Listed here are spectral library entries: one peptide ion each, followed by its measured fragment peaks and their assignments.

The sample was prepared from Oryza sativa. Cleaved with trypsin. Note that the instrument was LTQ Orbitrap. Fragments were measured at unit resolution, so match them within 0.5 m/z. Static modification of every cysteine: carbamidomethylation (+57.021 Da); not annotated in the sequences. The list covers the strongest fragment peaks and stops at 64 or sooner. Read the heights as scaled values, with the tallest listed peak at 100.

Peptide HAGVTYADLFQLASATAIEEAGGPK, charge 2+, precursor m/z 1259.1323
558.4 (int. 12) "y6"
629.2 (int. 9) "b6"
687.3 (int. 21) "y7"
700.4 (int. 11) "b7"
797.4 (int. 14) "b8-H2O"
800.4 (int. 11) "y8"
815.3 (int. 38) "b8"
816.5 (int. 11) "b8+i"
871.5 (int. 19) "y9"
910.5 (int. 10) "b9-H2O"
928.4 (int. 35) "b9"
929.5 (int. 8) "b9+i"
972.4 (int. 57) "y10"
973.6 (int. 12) "y10+i"
1043.7 (int. 39) "y11"
1057.6 (int. 10)
1075.5 (int. 44) "b10"
1076.5 (int. 15) "b10+i"
1130.5 (int. 100) "y12"
1131.6 (int. 26) "y12+i"
1146.4 (int. 8)
1183.0 (int. 7)
1201.5 (int. 93) "y13"
1202.6 (int. 41) "y13+i"
1203.6 (int. 32)
1204.6 (int. 18)
1241.0 (int. 10)
1241.7 (int. 30)
1242.4 (int. 9)
1298.8 (int. 12)
1314.7 (int. 60) "y14"
1315.6 (int. 25) "y14+i"
1316.6 (int. 66) "b12"
1317.8 (int. 31) "b12+i"
1387.7 (int. 78) "b13"
1388.8 (int. 34) "b13+i"
1425.4 (int. 24)
1426.5 (int. 8)
1442.6 (int. 52) "y15"
1443.8 (int. 17) "y15+i"
1474.6 (int. 20) "b14"
1475.8 (int. 12) "b14+i"
1527.7 (int. 16) "b15-H2O"
1528.7 (int. 8)
1545.6 (int. 23) "b15"
1546.6 (int. 21) "b15+i"
1589.7 (int. 57) "y16"
1590.8 (int. 42) "y16+i"
1628.7 (int. 7) "b16-H2O"
1646.7 (int. 17) "b16"
1647.7 (int. 11) "b16+i"
1700.0 (int. 8) "b17-H2O"
1702.9 (int. 66) "y17"
1703.8 (int. 51) "y17+i"
1717.7 (int. 13)
1718.8 (int. 9)
1817.9 (int. 40) "y18"
1818.8 (int. 20) "y18+i"
1831.0 (int. 23) "b18"
1832.0 (int. 10) "b18+i"
1888.7 (int. 34) "y19"
1889.8 (int. 17) "y19+i"
1959.9 (int. 11) "b19"
1960.9 (int. 9) "b19+i"
Chance of being right: 99%

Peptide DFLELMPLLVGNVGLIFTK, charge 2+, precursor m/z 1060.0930
395.3 (int. 18) "y3"
508.4 (int. 7) "y4"
618.1 (int. 10) "b5"
621.3 (int. 5) "y5"
636.1 (int. 3)
673.2 (int. 2)
678.4 (int. 17) "y6"
731.1 (int. 6) "b6-H2O"
749.2 (int. 49) "b6"
750.4 (int. 3) "b6+i"
777.6 (int. 4)
846.2 (int. 2) "b7"
872.4 (int. 3) "y16^2"
891.3 (int. 12) "y8"
892.4 (int. 3) "y8+i"
927.6 (int. 2)
929.0 (int. 4) "y17^2"
929.8 (int. 3)
948.4 (int. 65) "y9"
949.5 (int. 12) "y9+i"
958.9 (int. 4)
959.5 (int. 7) "b8"
960.4 (int. 2) "b8+i"
986.4 (int. 3)
1029.6 (int. 4) "y10-H2O"
1038.7 (int. 3)
1040.5 (int. 4)
1042.6 (int. 2)
1047.5 (int. 24) "y10"
1048.5 (int. 5) "y10+i"
1094.5 (int. 2)
1143.3 (int. 5)
1144.6 (int. 3)
1153.1 (int. 4)
1153.7 (int. 3)
1160.4 (int. 7) "y11"
1161.4 (int. 2) "y11+i"
1171.3 (int. 57) "b10"
1172.3 (int. 15) "b10+i"
1213.8 (int. 3)
1228.5 (int. 16) "b11"
1229.6 (int. 3) "b11+i"
1260.3 (int. 3)
1321.3 (int. 2)
1342.3 (int. 5)
1353.3 (int. 11)
1370.0 (int. 15)
1370.7 (int. 100) "y13"
1371.7 (int. 26) "y13+i"
1441.2 (int. 15)
1442.4 (int. 5)
1498.5 (int. 19) "b14"
1499.6 (int. 4) "b14+i"
1501.6 (int. 23) "y14"
1611.3 (int. 15)
1612.2 (int. 8)
1614.6 (int. 5) "y15"
1707.8 (int. 4) "b16-NH3"
1723.4 (int. 2)
1724.6 (int. 59) "b16"
1725.6 (int. 19) "b16+i"
1871.3 (int. 11)
1872.4 (int. 9)
1972.8 (int. 5) "b18"
Chance of being right: 99%

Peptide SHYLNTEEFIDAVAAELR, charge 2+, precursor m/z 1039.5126
388.2 (int. 45) "b3"
501.4 (int. 18) "b4"
544.5 (int. 18)
559.4 (int. 89) "y5"
601.5 (int. 33)
615.3 (int. 17) "b5"
658.4 (int. 27) "y6"
714.7 (int. 25)
716.4 (int. 28) "b6"
729.5 (int. 93) "y7"
844.5 (int. 81) "y8"
845.4 (int. 65)
898.5 (int. 31)
918.8 (int. 28)
926.1 (int. 23)
956.3 (int. 16) "b8-H2O"
957.5 (int. 53) "y9"
958.5 (int. 15) "y9+i"
971.6 (int. 24)
974.4 (int. 44) "b8"
1013.0 (int. 33)
1013.8 (int. 22)
1021.7 (int. 64)
1022.5 (int. 23)
1103.9 (int. 14)
1104.6 (int. 52) "y10"
1105.6 (int. 21) "y10+i"
1121.5 (int. 34) "b9"
1122.4 (int. 24) "b9+i"
1157.4 (int. 28)
1169.8 (int. 14)
1233.6 (int. 92) "y11"
1234.6 (int. 89)
1235.6 (int. 34)
1349.2 (int. 26)
1349.8 (int. 19)
1350.6 (int. 35)
1362.6 (int. 31) "y12"
1363.3 (int. 14)
1363.9 (int. 17)
1418.3 (int. 19)
1420.5 (int. 26) "b12"
1463.6 (int. 52) "y13"
1464.5 (int. 16) "y13+i"
1477.9 (int. 13)
1519.8 (int. 100) "b13"
1520.8 (int. 31) "b13+i"
1535.7 (int. 14)
1560.7 (int. 14) "y14-NH3"
1561.8 (int. 14) "y14-NH3+i"
1565.7 (int. 17)
1577.8 (int. 78) "y14"
1578.8 (int. 37) "y14+i"
1590.7 (int. 27) "b14"
1661.8 (int. 17) "b15"
1662.7 (int. 15) "b15+i"
1690.1 (int. 14)
1690.8 (int. 54) "y15"
1691.9 (int. 45) "y15+i"
1790.8 (int. 17) "b16"
1791.8 (int. 16) "b16+i"
1853.9 (int. 52) "y16"
1854.9 (int. 40) "y16+i"
1903.8 (int. 16)
Chance of being right: 99%

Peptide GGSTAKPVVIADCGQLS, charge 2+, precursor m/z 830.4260
346.1 (int. 3) "a5"
356.2 (int. 4) "b5-H2O"
374.2 (int. 4) "b5"
424.5 (int. 4)
459.3 (int. 3)
502.1 (int. 4) "b6"
532.2 (int. 4)
537.4 (int. 3)
564.2 (int. 8) "y5"
574.2 (int. 6)
596.4 (int. 3)
608.5 (int. 3)
627.0 (int. 2)
645.1 (int. 13)
648.2 (int. 2)
661.4 (int. 3)
665.8 (int. 3)
679.2 (int. 10) "y6"
683.5 (int. 3)
698.2 (int. 8) "b8"
702.0 (int. 3)
703.3 (int. 4)
704.8 (int. 9)
709.5 (int. 3)
712.4 (int. 14)
713.5 (int. 7)
721.3 (int. 23)
721.9 (int. 2)
723.5 (int. 2)
729.6 (int. 4)
732.2 (int. 5) "y7-H2O"
750.3 (int. 33) "y7"
754.9 (int. 2)
755.5 (int. 4)
758.0 (int. 7)
759.1 (int. 9)
759.8 (int. 15)
760.5 (int. 3)
763.8 (int. 9)
765.1 (int. 3)
768.9 (int. 30) "b16-H2O^2"
777.8 (int. 100) "b16^2"
779.0 (int. 3)
794.6 (int. 7)
797.4 (int. 31) "b9"
812.1 (int. 13)
813.0 (int. 6)
863.3 (int. 25) "y8"
892.5 (int. 2) "b10-H2O"
910.4 (int. 52) "b10"
962.3 (int. 10) "y9"
981.5 (int. 23) "b11"
1053.3 (int. 5)
1075.4 (int. 4)
1096.5 (int. 18) "b12"
1131.2 (int. 2)
1158.0 (int. 6)
1158.6 (int. 16) "y11"
1256.4 (int. 13) "b13"
1286.5 (int. 5) "y12"
1313.3 (int. 10) "b14"
1408.4 (int. 8)
1426.5 (int. 14)
1441.2 (int. 2)
Chance of being right: 99%

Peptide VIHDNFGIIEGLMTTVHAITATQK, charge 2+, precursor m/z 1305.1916
548.3 (int. 28) "y5"
726.3 (int. 36) "b6"
732.4 (int. 20) "y7"
783.4 (int. 15) "b7"
868.3 (int. 16) "a8"
869.6 (int. 57) "y8"
879.5 (int. 18) "b8-NH3"
896.5 (int. 81) "b8"
897.4 (int. 20) "b8+i"
926.5 (int. 14)
968.4 (int. 18) "y9"
1009.5 (int. 62) "b9"
1010.6 (int. 16) "b9+i"
1069.5 (int. 32) "y10"
1073.2 (int. 50) "y20^2"
1108.6 (int. 12)
1117.5 (int. 19) "b21^2"
1130.8 (int. 13) "y21^2"
1138.1 (int. 24)
1138.7 (int. 77) "b10"
1139.7 (int. 25) "b10+i"
1153.5 (int. 12) "y11-NH3"
1159.3 (int. 18)
1168.1 (int. 14) "b22^2"
1170.6 (int. 50) "y11"
1190.3 (int. 22) "y22-H2O^2"
1191.2 (int. 14)
1195.5 (int. 28) "b11"
1199.0 (int. 68) "y22^2"
1199.7 (int. 66)
1223.1 (int. 21)
1223.8 (int. 18)
1232.2 (int. 39) "b23^2"
1232.8 (int. 23)
1241.4 (int. 17)
1242.1 (int. 12)
1278.7 (int. 17)
1283.4 (int. 32)
1287.5 (int. 100)
1288.2 (int. 33)
1439.7 (int. 32) "b13"
1440.8 (int. 16) "b13+i"
1471.6 (int. 87) "y14"
1472.5 (int. 88) "y14+i"
1522.6 (int. 13)
1540.9 (int. 15)
1582.6 (int. 16)
1600.7 (int. 92) "y15"
1601.9 (int. 28) "y15+i"
1641.6 (int. 16)
1713.2 (int. 21)
1713.9 (int. 62) "y16"
1714.9 (int. 38) "y16+i"
1722.8 (int. 31) "b16-H2O"
1723.8 (int. 31) "b16-H2O+i"
1740.6 (int. 23)
1741.7 (int. 16)
1826.9 (int. 18) "y17"
1877.9 (int. 45) "b17"
1878.9 (int. 32) "b17+i"
1883.9 (int. 43) "y18"
1884.9 (int. 36) "y18+i"
1948.6 (int. 18)
1950.3 (int. 12)
Chance of being right: 99%